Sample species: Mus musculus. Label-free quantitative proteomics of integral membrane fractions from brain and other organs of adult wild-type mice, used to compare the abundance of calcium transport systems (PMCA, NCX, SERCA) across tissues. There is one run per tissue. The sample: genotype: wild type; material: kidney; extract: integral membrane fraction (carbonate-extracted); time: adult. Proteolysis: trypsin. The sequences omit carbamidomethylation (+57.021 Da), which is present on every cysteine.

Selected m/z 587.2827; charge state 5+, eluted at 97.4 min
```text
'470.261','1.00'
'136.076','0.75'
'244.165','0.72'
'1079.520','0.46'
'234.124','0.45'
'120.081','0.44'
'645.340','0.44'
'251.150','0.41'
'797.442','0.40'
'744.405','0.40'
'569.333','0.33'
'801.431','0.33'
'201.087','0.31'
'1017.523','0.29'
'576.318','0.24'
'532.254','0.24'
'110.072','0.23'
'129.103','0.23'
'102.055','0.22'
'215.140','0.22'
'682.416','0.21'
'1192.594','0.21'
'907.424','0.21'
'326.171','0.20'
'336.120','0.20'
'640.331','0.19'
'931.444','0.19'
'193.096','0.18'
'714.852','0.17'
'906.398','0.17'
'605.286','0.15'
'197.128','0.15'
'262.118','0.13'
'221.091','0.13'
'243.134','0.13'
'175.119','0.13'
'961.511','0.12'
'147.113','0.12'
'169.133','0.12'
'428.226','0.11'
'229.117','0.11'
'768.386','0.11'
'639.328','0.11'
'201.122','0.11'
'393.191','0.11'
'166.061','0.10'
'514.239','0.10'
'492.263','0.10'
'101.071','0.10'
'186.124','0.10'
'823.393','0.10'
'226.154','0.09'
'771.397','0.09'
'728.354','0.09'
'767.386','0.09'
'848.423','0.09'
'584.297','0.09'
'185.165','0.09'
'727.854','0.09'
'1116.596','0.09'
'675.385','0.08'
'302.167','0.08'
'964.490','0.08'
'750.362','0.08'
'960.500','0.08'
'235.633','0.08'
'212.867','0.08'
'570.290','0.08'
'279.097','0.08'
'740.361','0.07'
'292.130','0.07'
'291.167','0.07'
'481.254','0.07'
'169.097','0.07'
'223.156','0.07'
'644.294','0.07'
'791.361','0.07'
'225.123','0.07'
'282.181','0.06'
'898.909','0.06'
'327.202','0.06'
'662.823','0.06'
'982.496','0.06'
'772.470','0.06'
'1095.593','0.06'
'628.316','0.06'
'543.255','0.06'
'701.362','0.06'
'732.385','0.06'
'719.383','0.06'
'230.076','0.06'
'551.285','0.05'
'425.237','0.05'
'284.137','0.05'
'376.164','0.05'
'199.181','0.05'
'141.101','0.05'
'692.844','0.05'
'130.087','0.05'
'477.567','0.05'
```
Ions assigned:
y1 +K 147.11
y3 +SG 291.17
y4 +H 428.23
y5 +D 543.26
y6 +T 644.29
y7 +F 791.36
y8 +N[+0.9840] 906.40
y14^2 823.39
y16^2 +PA 907.42
y16^3 605.29
b2 +LH 251.15
b5 +PVE 576.32
b6 +V 675.39
y1-H2O 129.10
y1-NH3 130.09
y2-H2O 186.12
y16-NH3^2 898.91
a2 223.16
Imm-E 102.06
Imm-H 110.07
Imm-F 120.08
Best candidate: LHPVEVGGTDNPAFNHVELN[+0.9840]FTDHSGK
Confidence: 0.85
Other candidates: other (0.15)
Modified residues: deamidation on N20
Formula: C129H190N36O43
Theoretical neutral mass: 2931.3787 Da
Intensity explained: 21%
Bonds covered: 12 of 26
Organism: Mus musculus
Precursor neutral mass: 2931.377 Da